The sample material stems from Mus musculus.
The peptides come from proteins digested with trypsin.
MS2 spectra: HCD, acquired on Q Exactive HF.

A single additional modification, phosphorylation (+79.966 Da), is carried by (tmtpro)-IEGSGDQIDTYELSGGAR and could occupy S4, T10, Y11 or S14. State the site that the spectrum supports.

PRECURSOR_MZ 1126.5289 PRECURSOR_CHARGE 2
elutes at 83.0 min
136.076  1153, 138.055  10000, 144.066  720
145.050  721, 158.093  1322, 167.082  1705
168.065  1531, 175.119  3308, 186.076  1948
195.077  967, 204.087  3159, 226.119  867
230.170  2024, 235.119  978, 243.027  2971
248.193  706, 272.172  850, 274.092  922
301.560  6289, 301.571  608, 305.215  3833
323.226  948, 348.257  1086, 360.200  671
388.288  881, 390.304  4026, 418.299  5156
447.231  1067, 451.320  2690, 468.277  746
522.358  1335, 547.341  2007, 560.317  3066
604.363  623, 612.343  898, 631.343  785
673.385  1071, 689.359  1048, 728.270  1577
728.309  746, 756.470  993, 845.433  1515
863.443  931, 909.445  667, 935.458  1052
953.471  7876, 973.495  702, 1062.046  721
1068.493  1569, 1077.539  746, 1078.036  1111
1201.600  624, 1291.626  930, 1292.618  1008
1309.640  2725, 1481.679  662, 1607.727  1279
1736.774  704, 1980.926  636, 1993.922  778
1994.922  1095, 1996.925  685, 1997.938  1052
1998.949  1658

Modification at S4 explains y9 at 953.471, y10 at 1068.493 and y12 at 1309.640; modification at T10 does not. The signal assigned to y9 at 953.471, y10 at 1068.493 and y12 at 1309.640 is compatible with S4 and not with Y11. The observation of y6 at 560.317, y9 at 953.471 and y12 at 1309.640 is consistent with S4 and inconsistent with S14. Site = S4; peptide = (tmtpro)-IEGS(ph)GDQIDTYELSGGAR.

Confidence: 0.99
Fragment assignments: 953.47 = y9, 418.30 = b1, 390.30 = a1, 305.22 = tag ion, 175.12 = y1, 560.32 = y6, 1309.64 = y12, 547.34 = b2, 1068.49 = y10, 845.43 = b6-H3PO4, 158.09 = y1-NH3, 1607.73 = y16-H3PO4, 136.08 = immonium Y, 1078.04 = prec-H3PO4²⁺ isotope, 673.39 = b4-H3PO4, 447.23 = y5, 935.46 = y9-H2O, 689.36 = y7, 1292.62 = y12-NH3, 1291.63 = y12-H2O, 1077.54 = prec-H3PO4²⁺, 1736.77 = y17-H3PO4, 973.50 = b7-H3PO4, 360.20 = y4, 1481.68 = y14, 1201.60 = b9-H3PO4, 604.36 = b3